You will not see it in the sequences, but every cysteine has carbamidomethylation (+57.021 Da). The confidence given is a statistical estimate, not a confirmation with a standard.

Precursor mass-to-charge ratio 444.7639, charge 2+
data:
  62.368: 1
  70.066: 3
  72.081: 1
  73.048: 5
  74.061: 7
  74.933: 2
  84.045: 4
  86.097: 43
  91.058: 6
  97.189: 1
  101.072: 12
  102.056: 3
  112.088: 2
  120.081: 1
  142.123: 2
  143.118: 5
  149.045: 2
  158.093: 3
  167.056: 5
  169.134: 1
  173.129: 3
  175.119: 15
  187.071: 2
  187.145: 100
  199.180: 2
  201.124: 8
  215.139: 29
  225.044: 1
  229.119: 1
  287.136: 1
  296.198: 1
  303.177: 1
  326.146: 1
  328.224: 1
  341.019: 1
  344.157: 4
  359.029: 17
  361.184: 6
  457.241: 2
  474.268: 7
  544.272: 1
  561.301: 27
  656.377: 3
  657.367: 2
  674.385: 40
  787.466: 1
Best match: TLLSLGER, 0.99
Molecular formula: C38H69N11O13 | Calculated monoisotopic mass: 887.5076 Da | Explained intensity: 80% | Bonds covered: 6 of 7 | Observed mass: 887.513 Da | Residues the ladder does not order: G6-E7
Fragment ions: 187.145 = a2 | 86.097 = imm L/I | 674.385 = y6 | 215.139 = b2 | 561.301 = y5 | 175.119 = y1 | 201.124 = internal LS | 74.061 = a1 | 474.268 = y4 | 361.184 = y3 | 344.157 = y3-NH3 | 84.045 = imm E-H2O | 102.056 = imm E | 173.129 = internal LS-CO | 158.093 = y1-NH3 | 656.377 = y6-H2O | 187.071 = internal GE | 112.088 = imm R-NH3 | 457.241 = y4-NH3 | 787.466 = y7 | 544.272 = y5-NH3 | 328.224 = b3 | 287.136 = y2-NH3

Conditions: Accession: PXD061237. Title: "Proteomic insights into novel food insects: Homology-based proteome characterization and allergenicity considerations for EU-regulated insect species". Six edible insect species were profiled by nanoflow LC-MS/MS to build homology-based protein databases and detect allergens. The design compares species rather than treatments. Recorded for this sample: material: dried whole insect powder. Peptides were generated by digestion with trypsin. Analysis was carried out on Q Exactive HF.